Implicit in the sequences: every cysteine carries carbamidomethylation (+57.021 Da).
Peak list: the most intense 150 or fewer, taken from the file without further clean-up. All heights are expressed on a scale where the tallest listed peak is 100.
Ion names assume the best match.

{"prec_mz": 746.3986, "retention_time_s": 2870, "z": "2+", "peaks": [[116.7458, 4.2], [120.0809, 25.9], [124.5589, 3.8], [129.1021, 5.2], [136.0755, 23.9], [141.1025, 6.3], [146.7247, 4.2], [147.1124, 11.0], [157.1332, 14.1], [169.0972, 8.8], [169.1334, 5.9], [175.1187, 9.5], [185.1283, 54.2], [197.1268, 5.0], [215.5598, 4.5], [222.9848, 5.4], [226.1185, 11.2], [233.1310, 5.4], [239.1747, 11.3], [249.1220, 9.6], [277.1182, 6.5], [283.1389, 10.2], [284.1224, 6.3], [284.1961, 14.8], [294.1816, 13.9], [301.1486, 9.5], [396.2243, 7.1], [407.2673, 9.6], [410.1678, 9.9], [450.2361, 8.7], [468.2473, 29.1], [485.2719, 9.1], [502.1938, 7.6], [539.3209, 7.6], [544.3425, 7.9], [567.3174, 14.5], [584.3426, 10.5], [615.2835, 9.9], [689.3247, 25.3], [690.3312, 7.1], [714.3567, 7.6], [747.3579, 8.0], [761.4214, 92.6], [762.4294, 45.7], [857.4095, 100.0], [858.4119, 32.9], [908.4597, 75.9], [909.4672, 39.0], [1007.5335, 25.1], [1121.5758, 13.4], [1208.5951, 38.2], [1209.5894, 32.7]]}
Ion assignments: 120.0809 = imm. F, 129.1021 = y1-H2O, 147.1124 = y1, 157.1332 = a2, 185.1283 = b2, 283.1389 = internal VSN-H2O, 284.1961 = b3, 294.1816 = y2, 301.1486 = internal VSN, 407.2673 = y3, 468.2473 = b5-NH3, 485.2719 = b5, 502.1938 = internal M(+15.99)PEQ, 567.3174 = b6-NH3, 584.3426 = b6, 714.3567 = b7-NH3, 761.4214 = y6, 762.4294 = y6 13C, 908.4597 = y7, 909.4672 = y7 13C, 1007.5335 = y8, 1121.5758 = y9, 1208.5951 = y10, 1209.5894 = y10 13C
Candidate: LAVSNVM(+15.99)PEQLFK - 0.99
Theoretical neutral mass: 1490.7803 Da; Mass error: +1.6 ppm; Cleavages seen: 9 of 12; From protein: Ubinuclein-2 (UBN2, Q6ZU65); Residues: 545-557; Taxon: Homo sapiens

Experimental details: This one is from Homo sapiens. Cleavage enzyme: trypsin. Fragmentation type: HCD.